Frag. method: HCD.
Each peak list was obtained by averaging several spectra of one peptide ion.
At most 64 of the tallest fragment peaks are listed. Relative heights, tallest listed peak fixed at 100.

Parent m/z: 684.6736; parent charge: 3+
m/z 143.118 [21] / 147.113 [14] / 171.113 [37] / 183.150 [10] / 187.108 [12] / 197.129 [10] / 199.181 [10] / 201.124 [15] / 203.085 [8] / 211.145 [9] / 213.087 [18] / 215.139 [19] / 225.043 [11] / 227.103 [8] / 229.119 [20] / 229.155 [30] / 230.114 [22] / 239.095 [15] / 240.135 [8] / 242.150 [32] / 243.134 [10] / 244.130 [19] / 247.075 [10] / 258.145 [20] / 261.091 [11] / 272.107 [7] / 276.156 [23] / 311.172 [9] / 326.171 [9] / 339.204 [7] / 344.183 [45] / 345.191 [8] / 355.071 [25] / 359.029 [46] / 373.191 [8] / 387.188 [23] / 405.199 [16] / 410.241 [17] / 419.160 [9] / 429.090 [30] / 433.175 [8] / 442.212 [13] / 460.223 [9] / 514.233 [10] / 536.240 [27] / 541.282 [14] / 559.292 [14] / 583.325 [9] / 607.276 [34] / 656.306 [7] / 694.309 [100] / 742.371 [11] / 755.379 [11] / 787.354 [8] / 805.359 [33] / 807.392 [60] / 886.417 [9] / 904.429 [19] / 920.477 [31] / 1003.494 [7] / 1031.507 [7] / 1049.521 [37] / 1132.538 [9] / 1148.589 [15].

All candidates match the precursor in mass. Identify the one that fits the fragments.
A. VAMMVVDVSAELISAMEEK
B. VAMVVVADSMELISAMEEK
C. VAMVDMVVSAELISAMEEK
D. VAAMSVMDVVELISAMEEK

The peptide is VAAMSVMDVVELISAMEEK (D). b and y ions with a match: 12 for A, 12 for B, 12 for C and 19 for D.

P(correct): 99%
Peak labels: 143.118 is a2, 147.113 is y1, 171.113 is b2, 187.108 is int. SV, 201.124 is int. IS, 203.085 is int. AM, 215.139 is int. EL-CO, 229.119 is int. VE, 242.150 is b3, 243.134 is int. EL, 247.075 is int. MD, 258.145 is y2-H2O, 261.091 is int. ME, 276.156 is y2, 345.191 is a4, 373.191 is b4, 387.188 is y3-H2O, 405.199 is y3, 419.160 is int. SAME, 433.175 is int. SVMD, 442.212 is b5-H2O, 460.223 is b5, 536.240 is y4, 541.282 is b6-H2O, 559.292 is b6, 607.276 is y5, 694.309 is y6, 787.354 is b8-H2O, 805.359 is b8, 807.392 is y7, 886.417 is b9-H2O, 904.429 is b9, 920.477 is y8, 1003.494 is b10, 1031.507 is y9-H2O, 1049.521 is y9, 1132.538 is b11, 1148.589 is y10